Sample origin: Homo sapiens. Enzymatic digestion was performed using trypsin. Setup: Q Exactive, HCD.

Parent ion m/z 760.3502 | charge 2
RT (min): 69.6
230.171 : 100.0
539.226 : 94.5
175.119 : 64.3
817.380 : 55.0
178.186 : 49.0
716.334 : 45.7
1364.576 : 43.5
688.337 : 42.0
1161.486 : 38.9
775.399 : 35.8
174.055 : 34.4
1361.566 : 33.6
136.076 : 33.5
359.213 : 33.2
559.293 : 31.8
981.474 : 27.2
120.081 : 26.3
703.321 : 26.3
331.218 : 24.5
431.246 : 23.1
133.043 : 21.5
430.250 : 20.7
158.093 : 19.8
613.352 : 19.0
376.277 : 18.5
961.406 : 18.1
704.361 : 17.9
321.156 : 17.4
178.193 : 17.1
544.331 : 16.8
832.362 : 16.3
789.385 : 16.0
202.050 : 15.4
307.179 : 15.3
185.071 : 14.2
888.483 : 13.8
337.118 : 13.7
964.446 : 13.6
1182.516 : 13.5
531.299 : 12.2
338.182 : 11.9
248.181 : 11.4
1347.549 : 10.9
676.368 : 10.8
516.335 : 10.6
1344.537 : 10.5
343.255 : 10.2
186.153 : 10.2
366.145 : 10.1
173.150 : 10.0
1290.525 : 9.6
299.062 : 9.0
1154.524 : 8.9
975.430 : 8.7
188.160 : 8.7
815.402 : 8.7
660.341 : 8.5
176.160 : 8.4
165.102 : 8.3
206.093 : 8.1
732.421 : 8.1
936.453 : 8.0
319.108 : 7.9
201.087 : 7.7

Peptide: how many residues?
Length: 9 residues.

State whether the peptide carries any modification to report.
Reportable modification: yes; a TMT 6/10/11-plex tag on the N-terminus and dioxidation on W7.

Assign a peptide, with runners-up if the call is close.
{"[TMT6plex]-EAEEEFW[Dioxidation]YR": "probable"}

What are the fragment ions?
ion	m/z
cleaved tag	230.171
y3-NH3	539.226
y1	175.119
b5	817.380
b4	688.337
y8	1161.486
Y immonium	136.076
b1	359.213
b3	559.293
F immonium	120.081
y4	703.321
a1	331.218
b2	430.250
y1-NH3	158.093
y6	961.406
y2-NH3	321.156
y5	832.362
a5	789.385
b6	964.446
b7	1182.516
a3	531.299
y2	338.182
FW[Dioxidation] internal	366.145
a7	1154.524
a4	660.341
a6	936.453
AE internal	201.087

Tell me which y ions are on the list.
y1, y2, y4, y5, y6 and y8.

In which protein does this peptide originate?
NADH dehydrogenase [ubiquinone] 1 beta subcomplex subunit 9 (NDUFB9, Q9Y6M9), residues 66 to 74.